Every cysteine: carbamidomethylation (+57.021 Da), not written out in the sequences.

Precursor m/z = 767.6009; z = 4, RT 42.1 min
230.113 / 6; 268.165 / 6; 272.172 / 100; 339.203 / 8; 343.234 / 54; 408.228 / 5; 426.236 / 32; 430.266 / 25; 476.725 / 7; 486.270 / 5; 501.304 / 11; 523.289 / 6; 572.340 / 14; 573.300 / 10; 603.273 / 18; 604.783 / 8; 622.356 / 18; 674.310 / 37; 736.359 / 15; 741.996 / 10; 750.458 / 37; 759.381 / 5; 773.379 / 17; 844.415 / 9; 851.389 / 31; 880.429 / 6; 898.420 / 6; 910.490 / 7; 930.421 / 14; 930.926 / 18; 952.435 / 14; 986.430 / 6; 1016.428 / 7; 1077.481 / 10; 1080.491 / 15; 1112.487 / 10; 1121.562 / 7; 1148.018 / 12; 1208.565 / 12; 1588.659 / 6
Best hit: RDLTSYDTQQPYQHAM[Oxidation]SNAAVASEDPR (90%)
Chemical formula: C127H195N39O48S
Theoretical neutral mass: 3066.3737 Da
Share of listed intensity explained: 58%
Bond coverage: 12 of 26
Organism: Ectocarpus siliculosus
Neutral mass: 3066.374 Da
Order not fixed by the main ion series: R1-T4, P11-A19, S23-D25, P26-R27
Peak annotations: 230.113 is int TQ, 272.172 is y2, 476.725 is b8 2+, 486.270 is b4, 573.300 is b5, 603.273 is y5, 604.783 is b10 2+, 674.310 is y6, 736.359 is b6, 741.996 is b19 3+, 773.379 is y7, 844.415 is y8, 851.389 is b7, 898.420 is y9-NH3, 930.421 is y17 2+, 930.926 is y17 2+ isotope, 952.435 is b8, 1080.491 is b9, 1112.487 is b19 2+, 1148.018 is b20 2+, 1208.565 is b10

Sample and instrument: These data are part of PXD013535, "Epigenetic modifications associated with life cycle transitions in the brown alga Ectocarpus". organism=Ectocarpus siliculosus. Digestion: trypsin. Acquisition details: instrument Q Exactive HF-X, fragmentation HCD.